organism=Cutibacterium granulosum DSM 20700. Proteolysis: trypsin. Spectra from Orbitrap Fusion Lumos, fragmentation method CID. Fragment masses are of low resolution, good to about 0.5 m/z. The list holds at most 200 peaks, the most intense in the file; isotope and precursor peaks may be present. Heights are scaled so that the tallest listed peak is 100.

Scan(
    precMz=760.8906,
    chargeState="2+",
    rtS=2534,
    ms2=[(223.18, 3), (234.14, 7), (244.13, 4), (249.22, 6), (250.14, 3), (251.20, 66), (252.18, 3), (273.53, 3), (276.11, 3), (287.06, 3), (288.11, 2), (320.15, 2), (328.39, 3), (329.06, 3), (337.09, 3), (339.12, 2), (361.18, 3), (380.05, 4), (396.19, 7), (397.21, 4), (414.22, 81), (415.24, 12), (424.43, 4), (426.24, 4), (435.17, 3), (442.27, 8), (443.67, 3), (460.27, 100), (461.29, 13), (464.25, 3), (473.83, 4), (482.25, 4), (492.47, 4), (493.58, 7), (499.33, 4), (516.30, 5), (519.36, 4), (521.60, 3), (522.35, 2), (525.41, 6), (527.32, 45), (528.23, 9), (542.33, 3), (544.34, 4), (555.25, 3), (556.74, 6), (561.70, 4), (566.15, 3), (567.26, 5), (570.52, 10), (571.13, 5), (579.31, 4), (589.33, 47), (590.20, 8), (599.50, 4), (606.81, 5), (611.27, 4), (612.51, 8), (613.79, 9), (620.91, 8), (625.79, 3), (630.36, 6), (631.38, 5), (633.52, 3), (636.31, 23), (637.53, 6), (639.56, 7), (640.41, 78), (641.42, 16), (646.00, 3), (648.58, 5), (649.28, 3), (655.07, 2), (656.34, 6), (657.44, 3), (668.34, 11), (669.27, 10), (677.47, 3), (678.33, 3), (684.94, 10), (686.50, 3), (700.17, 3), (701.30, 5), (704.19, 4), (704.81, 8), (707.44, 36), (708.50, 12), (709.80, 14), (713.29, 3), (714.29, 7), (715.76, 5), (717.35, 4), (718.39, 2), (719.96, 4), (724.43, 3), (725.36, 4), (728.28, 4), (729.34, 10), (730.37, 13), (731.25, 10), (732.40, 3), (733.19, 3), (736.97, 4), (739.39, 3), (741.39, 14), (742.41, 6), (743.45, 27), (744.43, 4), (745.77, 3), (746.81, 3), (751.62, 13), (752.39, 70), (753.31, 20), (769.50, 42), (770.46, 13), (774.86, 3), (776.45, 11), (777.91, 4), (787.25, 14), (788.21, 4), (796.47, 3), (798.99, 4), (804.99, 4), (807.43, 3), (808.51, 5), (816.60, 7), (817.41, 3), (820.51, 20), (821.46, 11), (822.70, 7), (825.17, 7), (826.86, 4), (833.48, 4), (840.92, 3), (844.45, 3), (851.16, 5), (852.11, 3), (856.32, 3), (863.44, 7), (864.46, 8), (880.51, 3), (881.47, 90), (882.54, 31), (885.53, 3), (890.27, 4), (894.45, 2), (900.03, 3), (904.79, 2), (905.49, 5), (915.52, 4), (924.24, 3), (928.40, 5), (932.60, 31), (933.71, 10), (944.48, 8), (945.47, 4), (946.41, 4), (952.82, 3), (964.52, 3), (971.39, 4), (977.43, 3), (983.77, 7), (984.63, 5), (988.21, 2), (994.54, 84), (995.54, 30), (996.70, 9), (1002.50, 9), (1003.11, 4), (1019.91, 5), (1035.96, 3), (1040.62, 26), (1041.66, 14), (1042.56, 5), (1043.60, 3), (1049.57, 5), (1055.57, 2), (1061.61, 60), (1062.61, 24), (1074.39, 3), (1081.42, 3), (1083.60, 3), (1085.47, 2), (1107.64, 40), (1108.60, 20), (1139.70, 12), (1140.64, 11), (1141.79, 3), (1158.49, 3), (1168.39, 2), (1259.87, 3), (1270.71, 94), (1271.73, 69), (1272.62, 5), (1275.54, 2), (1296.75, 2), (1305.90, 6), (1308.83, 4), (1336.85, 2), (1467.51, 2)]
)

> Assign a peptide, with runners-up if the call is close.
LHYLLEYEPTSR (prob. 99%)

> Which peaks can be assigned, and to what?
y4 460.27 | y5 589.33 | y6 752.39 | y7 881.47 | y8 994.54 | y9 1107.64 | y10 1270.71 | b2 251.20 | b3 414.22 | b4 527.32 | b5 640.41 | b6 769.50 | b7 932.60 | b8 1061.61 | y4-H2O 442.27 | y7-H2O 863.44 | y7-NH3 864.46 | a2 223.18 | a4 499.33 | a5 612.51 | b3+i 415.24 | y4+i 461.29 | b4+i 528.23 | y5+i 590.20 | b5+i 641.42 | y6+i 753.31 | b6+i 770.46 | y7+i 882.54 | b7+i 933.71 | y8+i 995.54 | b8+i 1062.61 | y9+i 1108.60 | y10+i 1271.73

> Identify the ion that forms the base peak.
m/z 460.27 is y4: the last 4 residues (PTSR), charge 1+.

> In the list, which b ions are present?
b2, b3, b4, b5, b6, b7 and b8.

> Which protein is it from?
Aminopeptidase (H641_04824, U1EYZ6), residues 244 to 255; it is shared, with other genes numbering 1.

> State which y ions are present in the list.
y4, y5, y6, y7, y8, y9 and y10.